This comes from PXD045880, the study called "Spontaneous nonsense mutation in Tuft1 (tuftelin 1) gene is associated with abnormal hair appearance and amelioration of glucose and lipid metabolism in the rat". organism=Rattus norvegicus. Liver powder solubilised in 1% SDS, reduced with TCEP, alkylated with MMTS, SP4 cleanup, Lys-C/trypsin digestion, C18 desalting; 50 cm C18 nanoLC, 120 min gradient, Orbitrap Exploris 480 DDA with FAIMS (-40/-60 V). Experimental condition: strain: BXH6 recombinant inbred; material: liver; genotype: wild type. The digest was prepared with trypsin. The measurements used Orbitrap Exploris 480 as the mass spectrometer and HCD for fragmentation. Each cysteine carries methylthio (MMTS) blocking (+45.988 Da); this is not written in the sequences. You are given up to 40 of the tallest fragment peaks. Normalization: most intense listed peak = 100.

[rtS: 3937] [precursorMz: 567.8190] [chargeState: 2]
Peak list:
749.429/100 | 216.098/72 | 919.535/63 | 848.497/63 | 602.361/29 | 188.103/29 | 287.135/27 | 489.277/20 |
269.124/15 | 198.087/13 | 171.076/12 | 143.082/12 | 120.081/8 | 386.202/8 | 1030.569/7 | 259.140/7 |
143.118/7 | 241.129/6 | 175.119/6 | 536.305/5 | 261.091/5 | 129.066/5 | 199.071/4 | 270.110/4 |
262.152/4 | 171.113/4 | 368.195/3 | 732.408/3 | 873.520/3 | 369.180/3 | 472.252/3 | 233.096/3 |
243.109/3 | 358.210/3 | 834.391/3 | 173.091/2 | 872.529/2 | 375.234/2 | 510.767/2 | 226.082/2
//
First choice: NTAVFINISR
Probability correct: 99%
Next best: none in contention
Chemical formula: C50H83N15O15 | Theoretical neutral mass: 1133.6193 Da | Bonds covered: 8 of 9 | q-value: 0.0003 | Species: Rattus norvegicus | Order not fixed by the main ion series: N1-T2
Peak identities: immonium F = 120.081, internal AV-CO = 143.118, internal AV = 171.113, internal TA = 173.091, y1 = 175.119, a2 = 188.103, b2-H2O = 198.087, b2-NH3 = 199.071, b2 = 216.098, a3 = 259.140, y2 = 262.152, b3-H2O = 269.124, b3-NH3 = 270.110, b3 = 287.135, y3-NH3 = 358.210, b4-H2O = 368.195, b4-NH3 = 369.180, y3 = 375.234, b4 = 386.202, y4-NH3 = 472.252, y4 = 489.277, y5 = 602.361, y6-NH3 = 732.408, y6 = 749.429, y7 = 848.497, y8 = 919.535